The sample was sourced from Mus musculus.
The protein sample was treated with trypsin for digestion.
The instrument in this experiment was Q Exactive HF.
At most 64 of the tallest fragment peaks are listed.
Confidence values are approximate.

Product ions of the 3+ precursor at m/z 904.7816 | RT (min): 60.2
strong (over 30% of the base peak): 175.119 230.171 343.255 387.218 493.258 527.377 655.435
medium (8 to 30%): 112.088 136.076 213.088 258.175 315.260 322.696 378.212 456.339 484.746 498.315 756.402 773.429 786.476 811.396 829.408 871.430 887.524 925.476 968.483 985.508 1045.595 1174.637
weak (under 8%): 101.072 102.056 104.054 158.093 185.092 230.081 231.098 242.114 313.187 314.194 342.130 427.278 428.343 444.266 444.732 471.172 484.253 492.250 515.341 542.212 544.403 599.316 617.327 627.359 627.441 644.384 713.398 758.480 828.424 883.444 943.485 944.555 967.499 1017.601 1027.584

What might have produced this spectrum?
(+229.16)-ILAQMTGTEYM(+15.99)QDPDEEALRR
Confidence: 0.99

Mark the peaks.
| m/z | ion |
|---|---|
| 101.072 | imm Q |
| 102.056 | imm E |
| 104.054 | imm M |
| 112.088 | imm R-NH3 |
| 136.076 | imm Y |
| 158.093 | y1-NH3 |
| 175.119 | y1 |
| 185.092 | internal DP-CO |
| 213.088 | internal DP |
| 230.171 | tag ion |
| 231.098 | internal TE |
| 258.175 | y4^2 |
| 313.187 | internal LAQ |
| 314.194 | y2-NH3 |
| 315.260 | a1 |
| 322.696 | y5^2 |
| 342.130 | internal PDE |
| 343.255 | b1 |
| 378.212 | y6-H2O^2 |
| 387.218 | y6^2 |
| 427.278 | y3-NH3 |
| 428.343 | a2 |
| 444.732 | y7^2 |
| 456.339 | b2 |
| 471.172 | internal PDEE |
| 484.253 | y8-H2O^2 |
| 484.746 | y8-NH3^2 |
| 493.258 | y8^2 |
| 498.315 | y4-NH3 |
| 515.341 | y4 |
| 527.377 | b3 |
| 542.212 | internal PDEEA |
| 627.359 | y5-NH3 |
| 627.441 | a4 |
| 644.384 | y5 |
| 655.435 | b4 |
| 756.402 | y6-NH3 |
| 758.480 | a5 |
| 773.429 | y6 |
| 786.476 | b5 |
| 871.430 | y7-NH3 |
| 883.444 | precursor-CH4SO^3 |
| 887.524 | b6 |
| 967.499 | y8-H2O |
| 968.483 | y8-NH3 |
| 985.508 | y8 |
| 1017.601 | a8 |
| 1027.584 | b8-H2O |
| 1045.595 | b8 |
| 1174.637 | b9 |

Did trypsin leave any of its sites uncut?
Count: 1. Location: after R20.

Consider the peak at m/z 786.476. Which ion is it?
The ion observed at m/z 786.476 is b5. It represents the first 5 residues (ILAQM), charge 1+.